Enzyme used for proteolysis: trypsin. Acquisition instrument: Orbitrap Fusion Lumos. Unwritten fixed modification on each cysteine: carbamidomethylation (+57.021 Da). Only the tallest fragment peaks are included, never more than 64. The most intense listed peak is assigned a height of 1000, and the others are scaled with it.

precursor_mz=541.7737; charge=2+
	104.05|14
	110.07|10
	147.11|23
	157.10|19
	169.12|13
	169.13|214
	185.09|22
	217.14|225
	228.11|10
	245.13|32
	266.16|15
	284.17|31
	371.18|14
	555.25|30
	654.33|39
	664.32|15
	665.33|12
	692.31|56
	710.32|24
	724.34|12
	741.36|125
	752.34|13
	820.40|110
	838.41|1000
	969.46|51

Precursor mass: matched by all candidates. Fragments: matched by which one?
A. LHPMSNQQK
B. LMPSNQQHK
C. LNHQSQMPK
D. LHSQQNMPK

Option B. Counting the matched b and y ions gives 2 for A, 8 for B, 2 for C and 3 for D.

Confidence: confident
Fragment matches: {"838.41": "y7", "217.14": "a2", "741.36": "y6", "820.40": "y7-H2O", "692.31": "internal PSNQQH", "969.46": "y8", "654.33": "y5", "245.13": "b2", "284.17": "y2", "555.25": "internal PSNQQ", "147.11": "y1", "185.09": "internal PS", "157.10": "internal PS-CO", "266.16": "y2-H2O", "371.18": "y6++", "104.05": "M immonium", "724.34": "y6-NH3", "110.07": "H immonium"}